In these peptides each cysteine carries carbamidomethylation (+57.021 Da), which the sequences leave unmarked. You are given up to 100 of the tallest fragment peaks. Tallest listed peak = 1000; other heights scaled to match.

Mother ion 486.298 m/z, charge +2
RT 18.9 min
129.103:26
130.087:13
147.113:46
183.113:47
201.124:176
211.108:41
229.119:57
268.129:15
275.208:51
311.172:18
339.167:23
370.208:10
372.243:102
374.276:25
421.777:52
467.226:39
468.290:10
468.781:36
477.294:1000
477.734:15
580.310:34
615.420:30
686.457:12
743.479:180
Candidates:
#1 EVGAQLVKK - high
PTMs: none
Explained intensity: 94%
Bonds covered: 7 of 8
Neutral mass: 970.581 Da
Ions assigned:
147.113	y1
275.208	y2
374.276	y3
615.420	y5
686.457	y6
743.479	y7
372.243	y7(2+)
421.777	y8(2+)
229.119	b2
129.103	y1-H2O
130.087	y1-NH3
211.108	b2-H2O
268.129	b3-H2O
339.167	b4-H2O
467.226	b5-H2O
580.310	b6-H2O
201.124	a2
477.294	parent-H2O(2+)
370.208	internal-GAQL

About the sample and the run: Experimental condition: run type: standard. These are HCD spectra. These are synthetic peptides, not a digest.